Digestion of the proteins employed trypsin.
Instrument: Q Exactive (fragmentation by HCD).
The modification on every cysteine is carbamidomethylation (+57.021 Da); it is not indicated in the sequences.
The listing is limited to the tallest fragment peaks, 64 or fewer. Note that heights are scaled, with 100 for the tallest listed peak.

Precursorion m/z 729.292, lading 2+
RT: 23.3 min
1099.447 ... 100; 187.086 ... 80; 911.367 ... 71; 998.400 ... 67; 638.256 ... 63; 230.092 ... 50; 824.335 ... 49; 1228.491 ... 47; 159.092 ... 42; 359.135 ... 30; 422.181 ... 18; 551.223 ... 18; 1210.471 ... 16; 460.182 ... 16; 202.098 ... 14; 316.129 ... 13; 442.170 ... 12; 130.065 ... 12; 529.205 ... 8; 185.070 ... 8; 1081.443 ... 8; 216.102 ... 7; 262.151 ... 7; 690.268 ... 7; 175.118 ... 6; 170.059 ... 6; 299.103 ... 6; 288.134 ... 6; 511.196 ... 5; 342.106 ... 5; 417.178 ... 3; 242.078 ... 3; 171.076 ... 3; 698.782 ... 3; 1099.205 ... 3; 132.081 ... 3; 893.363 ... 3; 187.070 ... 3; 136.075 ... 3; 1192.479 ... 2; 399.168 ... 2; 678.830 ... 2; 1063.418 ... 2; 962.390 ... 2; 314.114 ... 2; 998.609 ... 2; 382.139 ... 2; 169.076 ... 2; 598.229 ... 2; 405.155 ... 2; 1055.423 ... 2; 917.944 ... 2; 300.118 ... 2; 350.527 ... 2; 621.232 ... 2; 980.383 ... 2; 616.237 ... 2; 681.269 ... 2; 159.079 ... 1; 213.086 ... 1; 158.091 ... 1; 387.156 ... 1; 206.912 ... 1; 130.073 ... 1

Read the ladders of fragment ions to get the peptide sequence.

The precursor is at m/z 729.292, its charge is 2+, and its neutral mass is 1456.569 Da.

y series | from C-terminus | start H2O + H+ (19.018):
y1 175.118: +156.100 = R
y2 262.151: +87.033 = S
y3 422.181: +160.030 = C(+57.02)
y4 551.223: +129.042 = E
y5 638.256: +87.033 = S
y6 824.335: +186.079 = W
y7 911.367: +87.032 = S
y8 998.400: +87.033 = S
y9 1099.447: +101.047 = T
y10 1228.491: +129.044 = E
Delta (MH+ - last y): 229.09 = a gap that fits D + N (order open)

b-ion ladder, read starting at the N-terminus, from a single proton (1.007):
b(n) 230.092: +229.085 = a gap that fits D + N (order open)
b(n) 359.135: +129.043 = E
b(n) 460.182: +101.047 = T

Putting the steps together: <gap 229.085>ETSSWSECSR. This is not a full sequence.

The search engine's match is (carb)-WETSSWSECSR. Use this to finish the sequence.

229.085: (carb)-W, 229.085 by calculation
The whole peptide comes to 1456.568 Da, against 1456.569 measured.

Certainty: strong
Peaks accounted for:
175.118	y(1)
262.151	y(2)
422.181	y(3)
551.223	y(4)
638.256	y(5)
824.335	y(6)
911.367	y(7)
998.400	y(8)
1099.447	y(9)
1228.491	y(10)
230.092	b(1)
359.135	b(2)
460.182	b(3)
158.091	y(1)-NH3
405.155	y(3)-NH3
621.232	y(5)-NH3
893.363	y(7)-H2O
980.383	y(8)-H2O
1081.443	y(9)-H2O
1210.471	y(10)-H2O
442.170	b(3)-H2O
529.205	b(4)-H2O
616.237	b(5)-H2O
202.098	a(1)
159.092	imm W